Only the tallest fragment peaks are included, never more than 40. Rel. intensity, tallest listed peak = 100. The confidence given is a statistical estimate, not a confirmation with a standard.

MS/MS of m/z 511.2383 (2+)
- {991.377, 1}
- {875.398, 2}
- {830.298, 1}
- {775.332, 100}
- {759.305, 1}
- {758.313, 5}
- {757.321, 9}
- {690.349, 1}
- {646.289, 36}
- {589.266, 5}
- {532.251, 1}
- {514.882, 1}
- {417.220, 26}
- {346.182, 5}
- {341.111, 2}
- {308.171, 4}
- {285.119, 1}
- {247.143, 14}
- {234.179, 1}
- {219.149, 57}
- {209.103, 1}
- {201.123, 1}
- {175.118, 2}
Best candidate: FVEGGDAGNR
Confidence in the match: secure
Alternatives: none found
Modifications: none; Elemental formula: C42H64N14O16; Calculated monoisotopic mass: 1020.4625 Da; Precursor mass error: -0.4 ppm; Matched intensity: 91%; Backbone bonds with an ion: 7 of 9; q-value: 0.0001; Protein: Large ribosomal subunit protein uL30 (RPL7, P18124); Specificity: one end was not made by the enzyme
Peak assignments:
- {991.377, 1} (?)
- {875.398, 2} (?)
- {830.298, 1} (?)
- {775.332, 100} (y8)
- {759.305, 1} (?)
- {758.313, 5} (?)
- {757.321, 9} (y8-H2O)
- {690.349, 1} (?)
- {646.289, 36} (y7)
- {589.266, 5} (y6)
- {532.251, 1} (y5)
- {514.882, 1} (?)
- {417.220, 26} (y4)
- {346.182, 5} (y3)
- {341.111, 2} (?)
- {308.171, 4} (?)
- {285.119, 1} (?)
- {247.143, 14} (b2)
- {234.179, 1} (?)
- {219.149, 57} (a2)
- {209.103, 1} (?)
- {201.123, 1} (?)
- {175.118, 2} (y1)

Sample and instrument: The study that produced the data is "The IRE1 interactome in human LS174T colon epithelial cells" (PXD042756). The sample was obtained from Homo sapiens. Affinity purification mass spectrometry in LS174T colon epithelial cells compared interaction partners of FLAG-tagged IRE1beta and IRE1alpha against empty-vector control cells. Transgene expression was induced with doxycycline, with three pulldown repeats per condition. Experimental condition: strain: LS174T; material: colon epithelial cell line. Cleavage enzyme: trypsin. Spectrometer: Q Exactive. Note that fragments of known charge are reported as if singly charged.